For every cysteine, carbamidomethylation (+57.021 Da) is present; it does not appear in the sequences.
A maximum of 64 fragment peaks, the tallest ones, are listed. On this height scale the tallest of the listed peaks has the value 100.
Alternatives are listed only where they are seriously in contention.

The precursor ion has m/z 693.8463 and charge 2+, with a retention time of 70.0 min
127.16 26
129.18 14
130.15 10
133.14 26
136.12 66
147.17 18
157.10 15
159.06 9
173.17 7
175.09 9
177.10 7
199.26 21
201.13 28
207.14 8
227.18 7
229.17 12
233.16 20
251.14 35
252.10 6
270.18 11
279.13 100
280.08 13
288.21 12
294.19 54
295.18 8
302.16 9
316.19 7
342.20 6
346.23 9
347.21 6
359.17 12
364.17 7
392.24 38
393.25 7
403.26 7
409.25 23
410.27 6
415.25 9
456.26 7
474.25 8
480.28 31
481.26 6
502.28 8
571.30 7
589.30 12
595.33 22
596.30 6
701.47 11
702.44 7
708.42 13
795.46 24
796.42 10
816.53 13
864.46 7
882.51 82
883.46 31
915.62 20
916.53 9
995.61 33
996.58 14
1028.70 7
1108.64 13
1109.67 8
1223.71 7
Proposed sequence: YDLLSSLDADFK (0.99)
PTMs: none | Molecular formula: C63H95N13O22 | Calculated mass: 1385.6715 Da | Protein: Uncharacterized protein (Tb11.02.5660, Q384P0) | Observed mass: 1385.678 Da
Peak identities:
147.17: y1
294.19: y2
409.25: y3
480.28: y4
595.33: y5
708.42: y6
795.46: y7
882.51: y8
995.61: y9
1108.64: y10
1223.71: y11
279.13: b2
392.24: b3
129.18: y1-H2O
864.46: y8-H2O
251.14: a2
364.17: a3
393.25: b3 isotope
410.27: y3 isotope
481.26: y4 isotope
596.30: y5 isotope
796.42: y7 isotope
883.46: y8 isotope
996.58: y9 isotope
1109.67: y10 isotope

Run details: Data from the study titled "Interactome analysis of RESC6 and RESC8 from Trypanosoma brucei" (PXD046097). This one is from Trypanosoma brucei. Sample details: strain: procyclic form 29-13; material: mitochondrial extract; extract: streptavidin pulldown of biotinylated proteins; genotype: RESC8-TurboID, RESC14 RNAi. Digestion: trypsin. These are HCD spectra acquired on Orbitrap Fusion Lumos. MS2 resolution: low (0.5 m/z tolerance).